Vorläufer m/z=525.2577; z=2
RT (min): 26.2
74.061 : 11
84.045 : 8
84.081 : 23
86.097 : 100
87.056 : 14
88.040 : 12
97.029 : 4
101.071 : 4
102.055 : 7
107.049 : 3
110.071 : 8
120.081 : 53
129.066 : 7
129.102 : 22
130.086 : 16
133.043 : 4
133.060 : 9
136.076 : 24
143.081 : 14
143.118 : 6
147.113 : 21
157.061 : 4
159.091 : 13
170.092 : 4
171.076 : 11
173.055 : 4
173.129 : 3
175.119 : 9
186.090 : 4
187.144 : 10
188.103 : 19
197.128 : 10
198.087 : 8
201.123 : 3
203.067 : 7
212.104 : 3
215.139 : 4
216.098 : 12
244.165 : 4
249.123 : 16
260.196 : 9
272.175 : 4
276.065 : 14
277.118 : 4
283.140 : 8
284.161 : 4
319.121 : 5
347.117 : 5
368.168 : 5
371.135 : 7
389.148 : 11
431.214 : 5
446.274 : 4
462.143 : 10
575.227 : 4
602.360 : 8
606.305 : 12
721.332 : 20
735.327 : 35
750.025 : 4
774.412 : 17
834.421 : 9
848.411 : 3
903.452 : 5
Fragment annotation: y1 +K (147.113) | y2 +I (260.196) | y3 +W (446.274) | y4 +C(cam) (606.305) | y5 +D (721.332) | y6 +I (834.421) | b2 +NT (216.098) | y1-H2O (129.102) | y1-NH3 (130.086) | b2-H2O (198.087) | a1 (87.056) | a2 (188.103) | internal IDC(cam) (389.148) | internal DC(cam)W (462.143) | internal IDC(cam)W (575.227) | immonium T (74.061) | immonium K-NH3 (84.081) | immonium L/I (86.097) | immonium D (88.040) | immonium C(cam) (133.043) | immonium W (159.091)
Top hit: NTIDC(cam)WIK
Probability correct: 99%
Error: -0.3 ppm | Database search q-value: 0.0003 | Taxon: Plasmodium falciparum

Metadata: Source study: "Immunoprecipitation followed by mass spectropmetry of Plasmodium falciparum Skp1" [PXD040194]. The biological source of the sample is Plasmodium falciparum 3D7. Enzyme used for proteolysis: trypsin. Fragmentation: HCD; instrument: Q Exactive HF.